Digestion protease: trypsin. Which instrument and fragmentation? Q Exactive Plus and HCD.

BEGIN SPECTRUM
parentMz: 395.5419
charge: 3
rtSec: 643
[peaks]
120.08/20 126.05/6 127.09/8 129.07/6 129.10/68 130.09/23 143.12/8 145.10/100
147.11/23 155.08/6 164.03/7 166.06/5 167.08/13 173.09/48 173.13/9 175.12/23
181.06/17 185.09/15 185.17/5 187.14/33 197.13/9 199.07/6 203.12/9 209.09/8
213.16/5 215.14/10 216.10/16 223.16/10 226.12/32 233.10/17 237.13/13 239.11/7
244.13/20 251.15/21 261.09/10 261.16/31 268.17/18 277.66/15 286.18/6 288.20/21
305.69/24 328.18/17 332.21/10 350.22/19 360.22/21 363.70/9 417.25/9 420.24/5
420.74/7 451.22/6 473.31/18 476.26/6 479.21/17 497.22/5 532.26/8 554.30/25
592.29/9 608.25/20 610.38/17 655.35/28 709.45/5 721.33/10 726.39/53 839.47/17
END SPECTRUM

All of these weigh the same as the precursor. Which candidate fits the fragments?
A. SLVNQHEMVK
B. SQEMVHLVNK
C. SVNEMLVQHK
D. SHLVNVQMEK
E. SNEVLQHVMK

It is B, SQEMVHLVNK. How many b and y ions does each candidate match? 1 for A, 8 for B, 1 for C, 1 for D and 1 for E.

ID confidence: secure
Annotation: y1-H2O 129.10; y2 261.16; y5^2 305.69; y1 147.11; y1-NH3 130.09; y3 360.22; y2-NH3 244.13; int(VHL) 350.22; y4 473.31; y5 610.38; b2 216.10; y7^2 420.74; y8-H2O^2 476.26; b2-NH3 199.07; int(EMVH) 497.22
Apparently also in the isolation window: TAATLATHELR, charge 3, m/z 395.22; its peaks: b2 173.09; y1 175.12; y2 288.20; y3 417.25; y4 554.30; y5 655.35; y6 726.39; y7 839.47